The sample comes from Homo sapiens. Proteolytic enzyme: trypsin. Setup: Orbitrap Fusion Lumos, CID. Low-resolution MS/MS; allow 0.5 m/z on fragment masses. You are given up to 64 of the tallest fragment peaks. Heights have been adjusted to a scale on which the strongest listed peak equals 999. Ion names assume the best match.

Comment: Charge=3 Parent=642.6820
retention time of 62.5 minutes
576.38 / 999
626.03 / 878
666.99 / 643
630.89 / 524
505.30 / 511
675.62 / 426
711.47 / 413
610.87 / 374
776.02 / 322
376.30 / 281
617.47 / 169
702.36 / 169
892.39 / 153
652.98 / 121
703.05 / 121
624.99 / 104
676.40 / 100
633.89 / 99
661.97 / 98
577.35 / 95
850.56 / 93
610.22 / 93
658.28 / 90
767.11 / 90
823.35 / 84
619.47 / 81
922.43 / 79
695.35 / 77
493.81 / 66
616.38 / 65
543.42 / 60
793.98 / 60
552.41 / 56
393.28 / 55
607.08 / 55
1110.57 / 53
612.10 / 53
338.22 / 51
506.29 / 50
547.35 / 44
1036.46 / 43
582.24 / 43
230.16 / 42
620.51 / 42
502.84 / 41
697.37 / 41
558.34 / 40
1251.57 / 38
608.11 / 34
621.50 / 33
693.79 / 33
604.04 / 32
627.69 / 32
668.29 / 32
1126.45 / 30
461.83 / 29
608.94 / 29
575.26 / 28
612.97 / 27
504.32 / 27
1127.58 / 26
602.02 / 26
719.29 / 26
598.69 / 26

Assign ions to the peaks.
338.22 y4^2, 376.30 y1, 461.83 b8^2, 493.81 y8-H2O^2, 502.84 y8^2, 505.30 y2, 506.29 y2+i, 547.35 b10^2, 552.41 y9^2, 558.34 y3-H2O, 576.38 y3, 577.35 y3+i, 582.24 b5, 616.38 y10^2, 617.47 b12-H2O^2, 626.03 b12^2, 666.99 b13-H2O^2, 675.62 y4 or b13^2, 695.35 b6, 702.36 b14-H2O^2, 711.47 b14^2, 767.11 b15-H2O^2, 776.02 b15^2, 823.35 b7, 850.56 y14-H2O^2, 922.43 b8, 1036.46 b9, 1251.57 b12

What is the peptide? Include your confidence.
AHLMEIQVNGGTVAEK(+229.16) - confident